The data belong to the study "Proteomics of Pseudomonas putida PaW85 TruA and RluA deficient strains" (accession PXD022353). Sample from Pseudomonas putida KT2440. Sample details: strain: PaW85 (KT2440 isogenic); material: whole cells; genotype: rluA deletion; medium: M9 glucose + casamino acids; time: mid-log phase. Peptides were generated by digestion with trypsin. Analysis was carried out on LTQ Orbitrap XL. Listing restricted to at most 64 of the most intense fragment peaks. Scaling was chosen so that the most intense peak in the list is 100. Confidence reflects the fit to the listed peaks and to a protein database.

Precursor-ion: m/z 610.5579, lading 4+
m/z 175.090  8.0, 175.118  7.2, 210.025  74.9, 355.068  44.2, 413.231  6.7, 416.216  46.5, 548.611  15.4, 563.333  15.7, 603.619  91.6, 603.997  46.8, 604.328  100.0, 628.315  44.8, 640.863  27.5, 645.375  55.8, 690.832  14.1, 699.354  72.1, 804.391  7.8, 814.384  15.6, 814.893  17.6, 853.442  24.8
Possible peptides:
  RNAASQALEDSKSDIGWGHQIR - 90%
Modifications: none
Molecular formula: C102H163N35O35
Explained intensity: 25%
From protein: Peptide chain release factor 2 (prfB, A0A140FW22)
Species: Pseudomonas putida
Precursor neutral mass: 2438.202 Da
Residues the ladder does not order: R1-A4, S5-Q6, E9-I15, W17-I21
Peak annotations:
m/z 175.090  8.0 [none], 175.118  7.2 [y1], 210.025  74.9 [none], 355.068  44.2 [none], 413.231  6.7 [b4], 416.216  46.5 [none], 548.611  15.4 [b16+++], 563.333  15.7 [none], 603.619  91.6 [none], 603.997  46.8 [none], 604.328  100.0 [none], 628.315  44.8 [b6], 640.863  27.5 [none], 645.375  55.8 [none], 690.832  14.1 [none], 699.354  72.1 [b7], 804.391  7.8 [none], 814.384  15.6 [y14++], 814.893  17.6 [none], 853.442  24.8 [y7]